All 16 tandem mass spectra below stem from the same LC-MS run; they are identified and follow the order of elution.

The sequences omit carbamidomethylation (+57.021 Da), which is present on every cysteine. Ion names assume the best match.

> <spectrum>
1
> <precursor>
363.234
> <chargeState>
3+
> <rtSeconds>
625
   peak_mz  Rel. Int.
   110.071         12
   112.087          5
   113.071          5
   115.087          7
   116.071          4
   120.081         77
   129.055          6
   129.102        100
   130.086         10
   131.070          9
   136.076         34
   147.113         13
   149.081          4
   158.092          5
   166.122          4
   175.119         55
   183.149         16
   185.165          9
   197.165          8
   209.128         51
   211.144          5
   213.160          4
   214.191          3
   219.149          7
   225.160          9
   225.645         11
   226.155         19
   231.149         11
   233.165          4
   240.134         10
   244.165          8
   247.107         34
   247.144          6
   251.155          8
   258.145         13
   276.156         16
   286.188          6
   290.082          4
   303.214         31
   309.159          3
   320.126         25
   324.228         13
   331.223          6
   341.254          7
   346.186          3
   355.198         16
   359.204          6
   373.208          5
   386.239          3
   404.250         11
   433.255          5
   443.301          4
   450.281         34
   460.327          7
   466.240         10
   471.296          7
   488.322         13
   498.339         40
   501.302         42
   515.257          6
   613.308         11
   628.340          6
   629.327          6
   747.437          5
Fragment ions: 147.113 [y1], 276.156 [y2], 404.250 [y3], 501.302 [y4], 251.155 [y4 2+], 747.437 [y6], 341.254 [b3], 488.322 [b4], 471.296 [b8 2+], 129.102 [y1-H2O], 130.086 [y1-NH3], 258.145 [y2-H2O], 386.239 [y3-H2O], 225.160 [b2-NH3], 324.228 [b3-NH3], 214.191 [a2], 460.327 [a4], 355.198 [int PKE], 120.081 [imm(F)]
Candidate peptides:
- KIVFVPKEK - high, 99%
Formula: C53H90N12O12
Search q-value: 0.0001
Observed mass: 1086.680 Da

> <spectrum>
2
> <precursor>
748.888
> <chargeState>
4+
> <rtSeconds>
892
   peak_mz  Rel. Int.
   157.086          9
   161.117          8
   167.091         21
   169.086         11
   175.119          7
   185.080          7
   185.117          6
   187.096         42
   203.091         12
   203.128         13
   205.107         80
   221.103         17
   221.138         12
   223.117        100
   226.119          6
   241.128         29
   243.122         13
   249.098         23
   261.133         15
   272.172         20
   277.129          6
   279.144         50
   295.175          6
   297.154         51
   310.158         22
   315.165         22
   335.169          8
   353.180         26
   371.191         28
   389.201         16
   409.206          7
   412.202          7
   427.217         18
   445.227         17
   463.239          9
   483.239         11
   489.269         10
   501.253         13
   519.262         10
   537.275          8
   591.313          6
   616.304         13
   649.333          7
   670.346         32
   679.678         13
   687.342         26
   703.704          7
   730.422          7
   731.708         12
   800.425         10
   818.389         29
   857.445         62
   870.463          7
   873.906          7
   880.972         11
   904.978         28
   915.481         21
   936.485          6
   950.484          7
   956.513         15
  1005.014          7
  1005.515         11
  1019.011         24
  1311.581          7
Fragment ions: 175.119 [y1], 272.172 [y2], 616.304 [y5], 687.342 [y6], 800.425 [y7], 857.445 [y8], 956.513 [y9], 915.481 [y24 3+], 249.098 [b2], 870.463 [b15 2+], 950.484 [b16 2+], 1019.011 [b17 2+], 679.678 [b17 3+], 731.708 [b19 3+], 335.169 [y6-H2O 2+], 221.103 [a2]
Candidate peptides:
- [Gln->pyro-Glu]-QHPGPPRPKSLRIYECHVGIASQEPR - fairly high, 90%
Formula: C131H206N42O37S
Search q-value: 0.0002
Observed mass: 2991.523 Da

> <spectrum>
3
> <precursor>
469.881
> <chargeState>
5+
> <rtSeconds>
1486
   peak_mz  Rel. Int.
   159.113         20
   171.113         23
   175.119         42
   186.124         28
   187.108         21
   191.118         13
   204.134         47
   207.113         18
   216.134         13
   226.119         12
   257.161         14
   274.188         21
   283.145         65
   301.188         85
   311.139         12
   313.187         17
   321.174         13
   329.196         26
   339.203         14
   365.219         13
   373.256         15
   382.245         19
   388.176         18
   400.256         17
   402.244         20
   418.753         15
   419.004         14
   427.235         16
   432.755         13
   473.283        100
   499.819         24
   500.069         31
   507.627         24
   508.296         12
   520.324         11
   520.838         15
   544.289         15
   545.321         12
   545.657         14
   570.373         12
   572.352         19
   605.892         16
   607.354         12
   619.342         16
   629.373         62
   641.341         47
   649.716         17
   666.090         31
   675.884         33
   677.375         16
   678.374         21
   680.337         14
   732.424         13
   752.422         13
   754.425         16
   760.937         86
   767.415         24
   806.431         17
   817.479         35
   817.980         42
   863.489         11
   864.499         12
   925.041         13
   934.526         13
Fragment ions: 175.119 [y1], 274.188 [y2], 402.244 [y3], 473.283 [y4], 572.352 [y5], 629.373 [y6], 427.235 [y8 2+], 619.342 [y11 2+], 675.884 [y12 2+], 732.424 [y13 2+], 760.937 [y14 2+], 507.627 [y14 3+], 817.479 [y15 2+], 545.321 [y15 3+], 925.041 [y17 2+], 186.124 [b2], 400.256 [b4], 257.161 [y2-NH3], 752.422 [y14-NH3 2+], 382.245 [b4-H2O], 313.187 [int PSK], 545.657 [y15 3+ isotope], 817.980 [y15 2+ isotope]
Candidate peptides:
- KGLTPSKIGIILRDSHGVAQVR - high, 99%
Formula: C103H181N33O29
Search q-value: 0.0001
Observed mass: 2344.369 Da

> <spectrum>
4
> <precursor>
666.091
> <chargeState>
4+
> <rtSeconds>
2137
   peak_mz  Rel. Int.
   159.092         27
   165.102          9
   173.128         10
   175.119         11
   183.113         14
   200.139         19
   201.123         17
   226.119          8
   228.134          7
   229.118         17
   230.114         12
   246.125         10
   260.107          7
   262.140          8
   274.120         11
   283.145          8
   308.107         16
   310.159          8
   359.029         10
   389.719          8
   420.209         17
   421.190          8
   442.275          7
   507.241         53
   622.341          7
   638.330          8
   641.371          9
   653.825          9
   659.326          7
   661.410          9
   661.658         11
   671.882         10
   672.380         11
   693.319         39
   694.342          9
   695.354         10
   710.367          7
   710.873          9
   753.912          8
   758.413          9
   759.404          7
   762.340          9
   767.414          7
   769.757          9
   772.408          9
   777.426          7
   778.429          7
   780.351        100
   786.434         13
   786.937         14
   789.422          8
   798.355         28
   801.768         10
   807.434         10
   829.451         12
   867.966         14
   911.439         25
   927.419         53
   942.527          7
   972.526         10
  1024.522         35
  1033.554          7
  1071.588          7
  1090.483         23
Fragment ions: 262.140 [y2], 420.209 [y4], 507.241 [y5], 693.319 [y6], 780.351 [y7], 927.419 [y8], 1090.483 [y9], 229.118 [b2], 671.882 [b12 2+], 786.434 [b14 2+], 867.966 [b15 2+], 762.340 [y7-H2O], 777.426 [b14-H2O 2+], 201.123 [a2], 200.139 [int AK], 230.114 [int TQ], 246.125 [int SW-CO], 274.120 [int SW], 421.190 [int FSW], 159.092 [imm(W)], 672.380 [b12 2+ isotope], 786.937 [b14 2+ isotope]
Candidate peptides:
- LDAKSEETKKLVTQYFSWSGTDK - fairly high, 90%
Formula: C119H185N29O40
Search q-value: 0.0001
Observed mass: 2660.335 Da

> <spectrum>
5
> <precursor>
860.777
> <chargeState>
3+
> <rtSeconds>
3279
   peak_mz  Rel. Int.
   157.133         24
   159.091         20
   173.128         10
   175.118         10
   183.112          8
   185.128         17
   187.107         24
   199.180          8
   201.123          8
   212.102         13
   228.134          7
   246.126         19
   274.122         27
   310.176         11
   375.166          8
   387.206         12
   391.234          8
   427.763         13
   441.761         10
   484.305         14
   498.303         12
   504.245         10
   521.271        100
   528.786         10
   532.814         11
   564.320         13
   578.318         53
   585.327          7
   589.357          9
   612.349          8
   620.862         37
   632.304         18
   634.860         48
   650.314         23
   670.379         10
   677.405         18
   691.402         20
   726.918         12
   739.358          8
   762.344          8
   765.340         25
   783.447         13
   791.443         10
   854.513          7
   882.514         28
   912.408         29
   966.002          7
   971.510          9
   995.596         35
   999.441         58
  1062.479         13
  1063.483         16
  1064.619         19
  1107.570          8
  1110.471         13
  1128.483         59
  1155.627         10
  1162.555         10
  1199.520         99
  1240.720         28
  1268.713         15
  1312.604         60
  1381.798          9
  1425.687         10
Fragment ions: 310.176 [y2], 521.271 [y4], 650.314 [y5], 765.340 [y6], 912.408 [y7], 999.441 [y8], 1128.483 [y9], 1199.520 [y10], 1312.604 [y11], 1425.687 [y12], 185.128 [b2], 783.447 [b7], 882.514 [b8], 441.761 [b8 2+], 995.596 [b9], 498.303 [b9 2+], 1155.627 [b10], 578.318 [b10 2+], 1268.713 [b11], 634.860 [b11 2+], 1381.798 [b12], 691.402 [b12 2+], 726.918 [b13 2+], 791.443 [b14 2+], 966.002 [b17 2+], 504.245 [y4-NH3], 632.304 [y5-H2O], 1110.471 [y9-H2O], 157.133 [a2], 1240.720 [a11], 212.102 [int PN], 246.126 [int LC-CO], 274.122 [int LC], 375.166 [int PNY], 387.206 [int LCI]
Candidate peptides:
- ALDKRQAVLCILAESFDEPNYK - high, 99%
Formula: C114H182N30O36S
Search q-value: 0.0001
Observed mass: 2579.309 Da

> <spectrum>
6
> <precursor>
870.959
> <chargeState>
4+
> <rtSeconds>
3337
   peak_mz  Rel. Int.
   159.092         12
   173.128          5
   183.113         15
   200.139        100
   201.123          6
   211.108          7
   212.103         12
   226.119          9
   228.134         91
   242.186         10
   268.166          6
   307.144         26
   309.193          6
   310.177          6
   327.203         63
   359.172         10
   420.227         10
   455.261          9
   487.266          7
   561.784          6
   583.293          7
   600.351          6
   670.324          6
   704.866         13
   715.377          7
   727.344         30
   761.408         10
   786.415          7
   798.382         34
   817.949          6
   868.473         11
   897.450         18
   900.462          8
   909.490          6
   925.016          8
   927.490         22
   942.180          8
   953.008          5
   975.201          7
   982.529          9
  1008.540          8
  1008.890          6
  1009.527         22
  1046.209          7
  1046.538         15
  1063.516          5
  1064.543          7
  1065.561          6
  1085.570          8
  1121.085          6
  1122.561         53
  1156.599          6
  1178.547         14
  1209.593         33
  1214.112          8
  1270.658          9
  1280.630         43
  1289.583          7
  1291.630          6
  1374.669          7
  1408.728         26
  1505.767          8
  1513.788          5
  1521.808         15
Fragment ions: 307.144 [y2], 420.227 [y3], 583.293 [y4], 670.324 [y5], 727.344 [y6], 798.382 [y7], 897.450 [y8], 1122.561 [y10], 561.784 [y10 2+], 1209.593 [y11], 1280.630 [y12], 1408.728 [y13], 704.866 [y13 2+], 1521.808 [y14], 761.408 [y14 2+], 817.949 [y15 2+], 868.473 [y16 2+], 925.016 [y17 2+], 982.529 [y18 2+], 1121.085 [y20 2+], 1156.599 [y21 2+], 1214.112 [y22 2+], 1270.658 [y23 2+], 1513.788 [y27 2+], 1009.527 [y27 3+], 228.134 [b2], 327.203 [b3], 455.261 [b4], 211.108 [b2-NH3], 309.193 [b3-H2O], 310.177 [b3-NH3], 200.139 [a2], 212.103 [int PN], 226.119 [int QP], 242.186 [int KL], 359.172 [int PNF], 487.266 [int PNFK], 600.351 [int PNFKL], 715.377 [int PNFKLD]
Candidate peptides:
- NLVQPNFKLDANYDLTILKASPQVAGSYLCK - high, 99%
Formula: C157H250N40O47S
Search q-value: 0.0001
Observed mass: 3479.807 Da

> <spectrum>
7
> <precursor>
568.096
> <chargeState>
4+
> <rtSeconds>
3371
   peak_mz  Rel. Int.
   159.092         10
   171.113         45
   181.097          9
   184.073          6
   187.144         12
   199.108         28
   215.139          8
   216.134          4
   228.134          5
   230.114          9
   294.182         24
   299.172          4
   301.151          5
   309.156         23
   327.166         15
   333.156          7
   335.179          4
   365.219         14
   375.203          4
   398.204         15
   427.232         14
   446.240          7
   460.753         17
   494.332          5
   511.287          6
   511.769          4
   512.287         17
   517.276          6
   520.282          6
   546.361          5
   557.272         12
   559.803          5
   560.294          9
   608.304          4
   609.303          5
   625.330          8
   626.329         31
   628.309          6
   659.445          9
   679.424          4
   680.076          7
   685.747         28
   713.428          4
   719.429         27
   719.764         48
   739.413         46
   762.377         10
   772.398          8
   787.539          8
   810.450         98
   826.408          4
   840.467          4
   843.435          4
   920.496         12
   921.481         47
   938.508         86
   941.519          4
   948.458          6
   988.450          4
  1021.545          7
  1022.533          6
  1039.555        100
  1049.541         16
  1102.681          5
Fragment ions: 546.361 [y5], 659.445 [y6], 787.539 [y7], 494.332 [y9 2+], 1102.681 [y10], 679.424 [y13 2+], 685.747 [y19 3+], 719.429 [y20 3+], 215.139 [b2], 398.204 [b4-H2O], 187.144 [a2], 719.764 [y20 3+ isotope]
Candidate peptides:
- ITSNQRIVAALDSIKLALSKK - fairly high, 90%
Formula: C100H181N29O30
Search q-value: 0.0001
Observed mass: 2268.355 Da

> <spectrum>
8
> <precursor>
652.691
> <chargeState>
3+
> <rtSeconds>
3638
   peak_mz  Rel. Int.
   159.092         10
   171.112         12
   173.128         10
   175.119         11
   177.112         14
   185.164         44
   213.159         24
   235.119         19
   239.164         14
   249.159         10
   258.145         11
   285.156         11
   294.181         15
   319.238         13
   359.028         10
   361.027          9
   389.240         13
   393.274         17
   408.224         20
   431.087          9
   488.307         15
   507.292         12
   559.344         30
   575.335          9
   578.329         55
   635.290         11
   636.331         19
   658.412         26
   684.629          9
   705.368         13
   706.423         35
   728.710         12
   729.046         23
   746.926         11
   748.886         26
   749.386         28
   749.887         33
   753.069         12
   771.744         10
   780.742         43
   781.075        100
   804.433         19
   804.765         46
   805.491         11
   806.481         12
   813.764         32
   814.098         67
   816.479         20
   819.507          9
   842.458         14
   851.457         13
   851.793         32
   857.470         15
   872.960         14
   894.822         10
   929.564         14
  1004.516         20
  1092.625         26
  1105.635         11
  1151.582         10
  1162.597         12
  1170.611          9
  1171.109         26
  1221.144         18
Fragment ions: 389.240 [y3], 488.307 [y4], 559.344 [y5], 658.412 [y6], 213.159 [b2], 1004.516 [b10], 1151.582 [b11], 258.145 [y2-H2O], 185.164 [a2]
Candidate peptides:
- VLPHLQDSGGFFVAVLEK - fairly high, 90%
Formula: C92H142N22O25
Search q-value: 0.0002
Observed mass: 1955.051 Da

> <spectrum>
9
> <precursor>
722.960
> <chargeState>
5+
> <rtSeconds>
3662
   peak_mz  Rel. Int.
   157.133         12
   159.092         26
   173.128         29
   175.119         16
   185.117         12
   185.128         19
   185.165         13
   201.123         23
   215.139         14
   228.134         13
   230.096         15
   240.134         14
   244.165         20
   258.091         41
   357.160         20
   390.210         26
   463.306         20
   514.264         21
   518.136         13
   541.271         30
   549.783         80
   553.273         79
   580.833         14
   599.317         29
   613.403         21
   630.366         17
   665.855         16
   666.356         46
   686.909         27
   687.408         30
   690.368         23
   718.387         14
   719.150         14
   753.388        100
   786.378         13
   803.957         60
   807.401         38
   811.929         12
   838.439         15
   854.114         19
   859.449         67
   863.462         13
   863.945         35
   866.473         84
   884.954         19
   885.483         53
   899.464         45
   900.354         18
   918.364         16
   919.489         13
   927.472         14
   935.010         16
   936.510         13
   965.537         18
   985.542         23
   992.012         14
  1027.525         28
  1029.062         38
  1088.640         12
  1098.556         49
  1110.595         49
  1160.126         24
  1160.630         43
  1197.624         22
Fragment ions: 580.833 [y10 2+], 630.366 [y11 2+], 686.909 [y12 2+], 803.957 [y14 2+], 885.483 [y15 2+], 985.542 [y17 2+], 1029.062 [y18 2+], 1110.595 [y19 2+], 1160.126 [y20 2+], 859.449 [y22 3+], 918.364 [b8-H2O], 357.160 [int VPC], 159.092 [imm(W)], 687.408 [y12 2+ isotope], 1160.630 [y20 2+ isotope]
Candidate peptides:
- WTMEEASTVPCVYSTVYYALVVRGQMKKGEK - fairly high, 90%
Formula: C161H252N40O48S3
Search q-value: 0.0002
Observed mass: 3609.764 Da

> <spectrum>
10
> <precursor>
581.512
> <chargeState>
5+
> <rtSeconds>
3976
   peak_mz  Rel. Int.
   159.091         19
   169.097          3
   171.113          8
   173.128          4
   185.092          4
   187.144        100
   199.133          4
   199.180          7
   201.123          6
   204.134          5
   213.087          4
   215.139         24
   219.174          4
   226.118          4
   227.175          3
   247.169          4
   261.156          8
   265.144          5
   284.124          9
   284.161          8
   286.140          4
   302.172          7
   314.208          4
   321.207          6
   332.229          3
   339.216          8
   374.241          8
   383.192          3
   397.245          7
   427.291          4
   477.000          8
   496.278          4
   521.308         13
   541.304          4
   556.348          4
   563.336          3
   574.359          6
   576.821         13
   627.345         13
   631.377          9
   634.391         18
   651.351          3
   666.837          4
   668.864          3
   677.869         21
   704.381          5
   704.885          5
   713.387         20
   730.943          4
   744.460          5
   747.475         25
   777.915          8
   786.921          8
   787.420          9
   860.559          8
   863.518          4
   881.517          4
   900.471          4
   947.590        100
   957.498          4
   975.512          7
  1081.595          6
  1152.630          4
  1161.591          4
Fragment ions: 204.134 [y2], 332.229 [y3], 574.359 [y5], 631.377 [y6], 744.460 [y7], 1081.595 [y10], 541.304 [y10 2+], 1152.630 [y11], 576.821 [y11 2+], 627.345 [y12 2+], 677.869 [y13 2+], 713.387 [y14 2+], 786.921 [y15 2+], 171.113 [b2], 286.140 [b3], 383.192 [b4], 556.348 [y5-H2O], 668.864 [y13-H2O 2+], 704.381 [y14-H2O 2+], 777.915 [y15-H2O 2+], 284.124 [int DPA], 159.091 [imm(W)], 704.885 [y14-H2O 2+ isotope], 787.420 [y15 2+ isotope]
Candidate peptides:
- GIDPAVLKSYTWFATTAAEHLGIEKGK - high, 99%
Formula: C134H207N33O39
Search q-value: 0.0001
Observed mass: 2902.524 Da
Probably co-isolated: TISIILFLNK [z=2] - 215.139 [b2], 261.156 [y2], 302.172 [b3], 374.241 [y3], 521.308 [y4], 634.391 [y5], 747.475 [y6], 860.559 [y7], 947.590 [y8]

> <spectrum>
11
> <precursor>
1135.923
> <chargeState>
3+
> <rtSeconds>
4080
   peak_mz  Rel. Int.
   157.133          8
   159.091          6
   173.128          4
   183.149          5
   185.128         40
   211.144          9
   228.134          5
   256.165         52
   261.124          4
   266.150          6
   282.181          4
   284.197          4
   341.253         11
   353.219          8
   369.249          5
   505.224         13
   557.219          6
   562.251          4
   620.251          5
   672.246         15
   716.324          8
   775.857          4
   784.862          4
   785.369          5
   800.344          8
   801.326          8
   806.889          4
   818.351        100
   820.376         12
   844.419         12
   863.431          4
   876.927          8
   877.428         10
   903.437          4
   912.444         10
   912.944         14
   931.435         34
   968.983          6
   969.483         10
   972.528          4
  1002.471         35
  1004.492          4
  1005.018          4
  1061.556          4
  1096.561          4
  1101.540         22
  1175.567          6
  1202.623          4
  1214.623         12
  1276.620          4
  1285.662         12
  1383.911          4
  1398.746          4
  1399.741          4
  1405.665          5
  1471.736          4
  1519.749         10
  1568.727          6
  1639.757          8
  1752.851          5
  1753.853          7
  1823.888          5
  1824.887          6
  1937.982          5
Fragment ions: 505.224 [y4], 620.251 [y5], 818.351 [y7], 931.435 [y8], 1002.471 [y9], 1101.540 [y10], 1214.623 [y11], 1285.662 [y12], 1398.746 [y13], 185.128 [b2], 256.165 [b3], 369.249 [b4], 968.983 [b18 2+], 1096.561 [b21 2+], 800.344 [y7-H2O], 801.326 [y7-NH3], 157.133 [a2], 341.253 [a4], 183.149 [int LP-CO], 211.144 [int LP], 261.124 [int PY], 266.150 [int PPA], 282.181 [int ALP], 284.197 [int ALV], 353.219 [int AALP], 557.219 [int PTDNE], 562.251 [int PYATE], 672.246 [int PTDNED], 969.483 [b18 2+ isotope], 1399.741 [y13 isotope]
Candidate peptides:
- LAALPPAFSSEKPYATEYALALVALPTDNEDK - fairly high, 90%
Formula: C156H241N35O50
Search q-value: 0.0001
Observed mass: 3404.747 Da

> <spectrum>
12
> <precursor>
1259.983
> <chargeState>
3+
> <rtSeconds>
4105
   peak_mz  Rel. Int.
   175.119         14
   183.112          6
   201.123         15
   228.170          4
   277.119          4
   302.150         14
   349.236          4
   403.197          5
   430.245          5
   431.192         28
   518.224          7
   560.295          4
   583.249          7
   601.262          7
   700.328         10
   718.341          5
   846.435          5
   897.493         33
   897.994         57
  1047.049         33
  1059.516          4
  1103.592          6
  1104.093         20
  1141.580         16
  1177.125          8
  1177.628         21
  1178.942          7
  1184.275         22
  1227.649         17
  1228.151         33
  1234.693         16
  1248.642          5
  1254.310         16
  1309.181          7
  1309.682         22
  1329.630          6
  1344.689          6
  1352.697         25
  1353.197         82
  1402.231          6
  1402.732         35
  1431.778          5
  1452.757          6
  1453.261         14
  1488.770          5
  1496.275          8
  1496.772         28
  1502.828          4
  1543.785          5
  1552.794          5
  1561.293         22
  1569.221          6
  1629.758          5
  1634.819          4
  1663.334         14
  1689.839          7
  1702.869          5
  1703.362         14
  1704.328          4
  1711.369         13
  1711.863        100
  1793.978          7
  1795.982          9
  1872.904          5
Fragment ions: 175.119 [y1], 1234.693 [y11], 1793.978 [y16], 897.493 [y16 2+], 1047.049 [y19 2+], 1103.592 [y20 2+], 1177.125 [y21 2+], 1227.649 [y22 2+], 1309.181 [y23 2+], 1352.697 [y24 2+], 1402.231 [y25 2+], 1452.757 [y26 2+], 1496.275 [y27 2+], 1711.369 [y31 2+], 1711.863 [b32-H2O 2+], 201.123 [a2], 1254.310 [p-NH3 3+], 302.150 [int PGF], 430.245 [int KPGF], 431.192 [int PGFE], 518.224 [int PGFES], 897.994 [y16 2+ isotope], 1177.628 [y21 2+ isotope], 1228.151 [y22 2+ isotope], 1309.682 [y23 2+ isotope], 1453.261 [y26 2+ isotope]
Candidate peptides:
- EVKPGFESTVSYTFLPSDQFAGRPFGLNIALAYR - fairly high, 90%
Formula: C176H261N43O50
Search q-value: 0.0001
Observed mass: 3776.927 Da

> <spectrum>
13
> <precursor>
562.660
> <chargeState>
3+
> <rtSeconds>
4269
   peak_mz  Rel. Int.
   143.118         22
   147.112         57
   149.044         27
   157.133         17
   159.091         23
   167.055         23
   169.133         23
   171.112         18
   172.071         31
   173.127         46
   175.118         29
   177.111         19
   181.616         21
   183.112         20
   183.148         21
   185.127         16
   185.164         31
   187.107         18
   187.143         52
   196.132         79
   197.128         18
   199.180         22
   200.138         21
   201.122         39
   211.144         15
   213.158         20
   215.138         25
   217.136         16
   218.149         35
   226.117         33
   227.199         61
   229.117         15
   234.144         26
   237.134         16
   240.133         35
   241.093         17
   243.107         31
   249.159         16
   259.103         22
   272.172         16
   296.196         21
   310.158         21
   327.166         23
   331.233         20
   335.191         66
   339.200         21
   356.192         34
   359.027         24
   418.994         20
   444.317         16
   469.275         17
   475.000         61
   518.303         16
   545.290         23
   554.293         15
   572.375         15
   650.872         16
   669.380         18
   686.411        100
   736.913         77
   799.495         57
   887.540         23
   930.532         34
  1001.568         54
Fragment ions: 147.112 [y1], 218.149 [y2], 331.233 [y3], 444.317 [y4], 572.375 [y5], 686.411 [y6], 799.495 [y7], 930.532 [y8], 1001.568 [y9], 172.071 [b2], 259.103 [b3], 200.138 [y2-H2O], 201.122 [y2-NH3], 669.380 [y6-NH3], 241.093 [b3-H2O], 356.192 [int LNQ], 469.275 [int LNQL]
Candidate peptides:
- GNSLITVAMLNQLIAK - high, 99%
Formula: C74H132N20O22S
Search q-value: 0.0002
Observed mass: 1684.958 Da

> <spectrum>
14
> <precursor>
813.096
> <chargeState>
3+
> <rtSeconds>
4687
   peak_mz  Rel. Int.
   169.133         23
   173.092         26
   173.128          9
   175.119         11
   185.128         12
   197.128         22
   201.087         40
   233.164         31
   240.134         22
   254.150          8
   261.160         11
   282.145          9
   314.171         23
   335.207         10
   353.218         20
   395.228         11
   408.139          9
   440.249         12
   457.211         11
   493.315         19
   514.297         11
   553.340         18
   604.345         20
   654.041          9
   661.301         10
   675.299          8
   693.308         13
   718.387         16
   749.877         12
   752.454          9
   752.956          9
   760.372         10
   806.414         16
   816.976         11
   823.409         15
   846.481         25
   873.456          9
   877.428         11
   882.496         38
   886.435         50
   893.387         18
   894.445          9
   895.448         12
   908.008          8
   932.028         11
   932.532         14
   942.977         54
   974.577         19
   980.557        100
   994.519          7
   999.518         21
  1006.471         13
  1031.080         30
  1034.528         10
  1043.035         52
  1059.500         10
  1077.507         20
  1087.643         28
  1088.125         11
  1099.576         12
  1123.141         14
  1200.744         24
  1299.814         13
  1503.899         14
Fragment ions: 175.119 [y1], 749.877 [y12 2+], 806.414 [y13 2+], 886.435 [y14 2+], 942.977 [y15 2+], 999.518 [y16 2+], 1043.035 [y17 2+], 1099.576 [y18 2+], 240.134 [b2], 353.218 [b3], 440.249 [b4], 877.428 [y14-H2O 2+], 1034.528 [y17-NH3 2+], 335.207 [b3-H2O]
Candidate peptides:
- [Gln->pyro-Glu]-QKISLLCLMEMTFKRSAIER - fairly high, 90%
Formula: C106H181N29O30S3
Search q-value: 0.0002
Observed mass: 2436.266 Da
Probably co-isolated: AELATDEYLALTPVMEGFVILKKNPNFVK [z=4] - 201.087 [b2], 314.171 [b3], 604.345 [y5], 718.387 [y6], 846.481 [y7], 893.387 [b8], 974.577 [y8], 1006.471 [b9], 1077.507 [b10], 1200.744 [y10], 1299.814 [y11], 1503.899 [y13]

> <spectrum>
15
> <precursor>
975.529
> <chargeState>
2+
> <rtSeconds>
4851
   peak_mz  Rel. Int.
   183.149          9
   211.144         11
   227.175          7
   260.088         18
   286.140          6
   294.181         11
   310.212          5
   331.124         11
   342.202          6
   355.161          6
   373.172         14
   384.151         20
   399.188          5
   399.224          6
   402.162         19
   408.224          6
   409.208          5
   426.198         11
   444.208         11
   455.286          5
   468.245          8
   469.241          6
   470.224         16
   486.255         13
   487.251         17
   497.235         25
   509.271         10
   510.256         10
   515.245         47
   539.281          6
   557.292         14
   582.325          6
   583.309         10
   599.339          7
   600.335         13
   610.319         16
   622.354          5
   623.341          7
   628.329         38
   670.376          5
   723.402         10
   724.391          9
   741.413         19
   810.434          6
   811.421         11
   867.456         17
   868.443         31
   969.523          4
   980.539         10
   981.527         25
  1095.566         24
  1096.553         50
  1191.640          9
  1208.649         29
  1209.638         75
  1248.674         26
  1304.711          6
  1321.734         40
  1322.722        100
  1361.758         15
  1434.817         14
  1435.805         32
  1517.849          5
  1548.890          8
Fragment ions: 294.181 [y2], 408.224 [y3], 509.271 [y4], 622.354 [y5], 723.402 [y6], 810.434 [y7], 867.456 [y8], 980.539 [y9], 1095.566 [y10], 1208.649 [y11], 1321.734 [y12], 1434.817 [y13], 402.162 [b5], 515.245 [b6], 628.329 [b7], 741.413 [b8], 969.523 [b10], 539.281 [y10-H2O 2+], 1304.711 [y12-NH3], 384.151 [b5-H2O], 497.235 [b6-H2O], 610.319 [b7-H2O], 487.251 [a6], 600.335 [a7], 260.088 [int SGD], 286.140 [int GDL], 331.124 [int ASGD], 342.202 [int DLI], 373.172 [int SGDL], 399.224 [int GDLI], 455.286 [int DLII]
Candidate peptides:
- AASGDLIIIDLGSTLTNFK selected as M+1 - fairly high, 90%
Formula: C87H145N21O29
Observed mass: 1949.043 Da (M+1 peak)

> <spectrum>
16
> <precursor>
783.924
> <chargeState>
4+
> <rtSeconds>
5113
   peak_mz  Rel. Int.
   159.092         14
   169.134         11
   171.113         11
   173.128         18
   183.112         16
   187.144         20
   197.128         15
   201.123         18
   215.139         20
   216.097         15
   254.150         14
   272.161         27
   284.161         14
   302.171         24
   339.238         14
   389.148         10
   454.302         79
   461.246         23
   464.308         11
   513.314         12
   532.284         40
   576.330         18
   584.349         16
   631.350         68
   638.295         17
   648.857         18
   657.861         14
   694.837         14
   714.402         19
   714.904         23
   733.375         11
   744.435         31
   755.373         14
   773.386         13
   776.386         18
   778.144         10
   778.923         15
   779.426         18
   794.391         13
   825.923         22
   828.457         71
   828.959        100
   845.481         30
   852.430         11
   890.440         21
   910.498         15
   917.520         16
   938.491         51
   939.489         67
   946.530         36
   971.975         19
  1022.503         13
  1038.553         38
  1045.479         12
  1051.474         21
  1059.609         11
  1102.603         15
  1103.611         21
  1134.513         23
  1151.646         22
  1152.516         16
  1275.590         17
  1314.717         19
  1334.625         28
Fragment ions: 454.302 [y4], 939.489 [y8], 1038.553 [y9], 197.128 [b2], 1151.646 [b12], 576.330 [b12 2+], 1314.717 [b13], 657.861 [b13 2+], 714.402 [b14 2+], 828.457 [b16 2+], 339.238 [y3-H2O], 461.246 [y8-H2O 2+], 648.857 [b13-H2O 2+], 169.134 [a2], 779.426 [p-H2O 4+], 254.150 [int IAS-H2O], 272.161 [int IAS], 714.904 [b14 2+ isotope], 828.959 [b16 2+ isotope]
Candidate peptides:
- VPIASNAVRAATYLLDYYLVNQNEPPIK - fairly high, 90%
Formula: C144H226N36O42
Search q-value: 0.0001
Observed mass: 3131.667 Da

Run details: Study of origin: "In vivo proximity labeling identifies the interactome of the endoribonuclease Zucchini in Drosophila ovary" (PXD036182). Species: Drosophila melanogaster. Sample conditions: material: ovary; genotype: transgenic Zucchini-TurboID; treatment: bait: Zucchini-TurboID; extract: streptavidin-enriched biotinylated peptides. Digestion: trypsin. Instrument: Orbitrap Eclipse; fragmentation: HCD.